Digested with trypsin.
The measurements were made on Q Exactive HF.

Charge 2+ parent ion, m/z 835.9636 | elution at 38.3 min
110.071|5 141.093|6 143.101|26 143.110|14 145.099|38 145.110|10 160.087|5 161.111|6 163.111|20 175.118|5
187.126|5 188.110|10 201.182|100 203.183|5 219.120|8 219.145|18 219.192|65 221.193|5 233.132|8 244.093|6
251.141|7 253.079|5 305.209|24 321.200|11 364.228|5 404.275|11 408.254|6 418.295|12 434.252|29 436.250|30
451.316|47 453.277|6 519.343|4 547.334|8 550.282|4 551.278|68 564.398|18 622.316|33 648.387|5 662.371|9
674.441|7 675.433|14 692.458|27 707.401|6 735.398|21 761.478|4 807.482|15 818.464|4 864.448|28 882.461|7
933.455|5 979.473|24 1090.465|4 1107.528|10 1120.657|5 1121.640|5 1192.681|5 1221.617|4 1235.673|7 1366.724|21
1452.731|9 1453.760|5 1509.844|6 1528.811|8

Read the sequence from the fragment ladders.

The precursor ion (m/z 835.9636, charge 2+) has a neutral mass of 1669.913 Da.

Reading the y ions from the C-terminus, with water plus a proton (19.018) as the start:
y1 451.316: +432.298 = K(+304.21)
y2 564.398: +113.082 = L/I
y3 692.458: +128.060 = Q
y4 807.482: +115.024 = tentatively D
y ion 1120.657: +313.175 = unidentified residues
y ion 1235.673: +115.016 = D
Last y -> MH+ (whole peptide): 435.25 = M with the terminal +304.21

b series from the N-terminal end, starting value H+ (1.007):
b1 436.250: +435.243 = M with the terminal +304.21
b2 551.278: +115.028 = D
b3 622.316: +71.038 = A
b4 735.398: +113.082 = L/I
b5 864.448: +129.050 = E
b6 979.473: +115.025 = tentatively D
b7 1107.528: +128.055 = Q
Gap between the last b ion and the whole peptide (MH+, less water): 545.38 = a mass that would fit K(+304.21) + L/I

From these steps alone: (+304.21)-MDALE<115.025>QLK(+304.21). Read L as L or I.

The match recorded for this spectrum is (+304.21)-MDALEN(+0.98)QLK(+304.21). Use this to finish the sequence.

115.025: N(+0.98), 115.027 by calculation
Total: 1669.917 Da calculated, 1669.913 Da from the precursor.

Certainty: 99%
Matched peaks: whole tag (305.209), a1 (408.254), b1 (436.250), y1 (451.316), b2 (551.278), y2 (564.398), b3 (622.316), y3-NH3 (675.433), y3 (692.458), a4 (707.401), b4 (735.398), y4 (807.482), b5 (864.448), b6 (979.473), b7 (1107.528), y7 (1120.657), y8 (1235.673)